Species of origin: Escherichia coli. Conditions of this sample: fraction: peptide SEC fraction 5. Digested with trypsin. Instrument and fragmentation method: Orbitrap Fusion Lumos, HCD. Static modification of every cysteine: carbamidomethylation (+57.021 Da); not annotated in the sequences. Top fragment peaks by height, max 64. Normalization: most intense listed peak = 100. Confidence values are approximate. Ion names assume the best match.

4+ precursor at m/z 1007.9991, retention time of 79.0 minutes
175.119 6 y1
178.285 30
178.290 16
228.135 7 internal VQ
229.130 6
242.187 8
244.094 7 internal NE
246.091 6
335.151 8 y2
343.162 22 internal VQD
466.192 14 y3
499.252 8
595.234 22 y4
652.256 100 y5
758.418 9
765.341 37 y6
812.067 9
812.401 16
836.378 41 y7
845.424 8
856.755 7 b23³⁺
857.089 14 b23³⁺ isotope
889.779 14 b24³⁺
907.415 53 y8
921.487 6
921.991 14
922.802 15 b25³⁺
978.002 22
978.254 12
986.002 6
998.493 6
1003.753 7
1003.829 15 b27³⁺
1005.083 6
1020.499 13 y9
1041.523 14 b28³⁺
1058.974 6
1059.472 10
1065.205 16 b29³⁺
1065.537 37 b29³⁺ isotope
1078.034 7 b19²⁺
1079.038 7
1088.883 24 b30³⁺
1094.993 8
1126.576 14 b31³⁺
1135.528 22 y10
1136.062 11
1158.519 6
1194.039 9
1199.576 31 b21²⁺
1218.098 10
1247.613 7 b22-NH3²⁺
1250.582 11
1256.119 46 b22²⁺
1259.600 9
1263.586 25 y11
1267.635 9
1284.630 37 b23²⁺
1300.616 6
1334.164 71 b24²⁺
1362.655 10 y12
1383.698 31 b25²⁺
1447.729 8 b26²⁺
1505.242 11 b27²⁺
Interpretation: ELEAAM(+15.99)RDDTILVSIMHVNNEIGVVQDIAAIGEMCR
Estimated confidence: 50%
Alternatives: ELEAAMRDDTILVSIM(+15.99)HVNNEIGVVQDIAAIGEMCR - 40%
The doubt is over which residue is modified.
Species: Escherichia coli
Precursor neutral mass: 4027.967 Da